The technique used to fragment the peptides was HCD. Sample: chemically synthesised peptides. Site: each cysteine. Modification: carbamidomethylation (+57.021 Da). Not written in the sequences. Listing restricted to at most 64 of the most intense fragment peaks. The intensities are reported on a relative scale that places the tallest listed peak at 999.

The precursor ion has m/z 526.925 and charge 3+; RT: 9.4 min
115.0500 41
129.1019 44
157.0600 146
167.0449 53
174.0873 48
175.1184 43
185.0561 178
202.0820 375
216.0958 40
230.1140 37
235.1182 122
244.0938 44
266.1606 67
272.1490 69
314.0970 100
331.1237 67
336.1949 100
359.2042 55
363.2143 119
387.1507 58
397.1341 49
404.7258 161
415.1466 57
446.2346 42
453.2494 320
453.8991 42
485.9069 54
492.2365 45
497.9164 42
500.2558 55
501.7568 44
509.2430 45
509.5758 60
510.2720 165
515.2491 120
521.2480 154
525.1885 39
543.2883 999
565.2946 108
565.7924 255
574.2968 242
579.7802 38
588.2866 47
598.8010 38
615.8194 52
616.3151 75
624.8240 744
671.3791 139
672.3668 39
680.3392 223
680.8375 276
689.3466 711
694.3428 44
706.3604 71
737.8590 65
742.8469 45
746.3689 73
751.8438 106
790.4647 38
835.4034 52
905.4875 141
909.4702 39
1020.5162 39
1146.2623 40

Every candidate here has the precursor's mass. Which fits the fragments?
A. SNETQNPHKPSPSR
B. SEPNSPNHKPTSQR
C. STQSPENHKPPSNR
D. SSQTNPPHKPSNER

Choice A, SNETQNPHKPSPSR. The matched b and y ions number 17 for A, 2 for B, 2 for C and 2 for D.

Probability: 0.99
Assignments:
  543.2883 y5
  624.8240 y11^2
  689.3466 y12^2
  202.0820 b2
  453.2494 y8^2
  680.8375 y12-NH3^2
  565.7924 y10-NH3^2
  574.2968 y10^2
  680.3392 y12-H2O^2
  185.0561 b2-NH3
  510.2720 y9^2
  404.7258 y7^2
  521.2480 prec-NH3^3
  905.4875 y8
  671.3791 y6
  235.1182 int. PH
  363.2143 int. PHK
  565.2946 y10-H2O^2
  336.1949 y6^2
  314.0970 b3-NH3
  616.3151 y11-NH3^2
  746.3689 y13^2
  272.1490 y5^2
  331.1237 b3
  266.1606 int. HK
  737.8590 y13-NH3^2
  415.1466 b4-NH3
  359.2042 y3
  615.8194 y11-H2O^2
  174.0873 a2
  244.0938 int. NE
  501.7568 y9-NH3^2
  175.1184 y1
  446.2346 y4
  497.9164 y13^3
  216.0958 int. NE-CO
  230.1140 int. TQ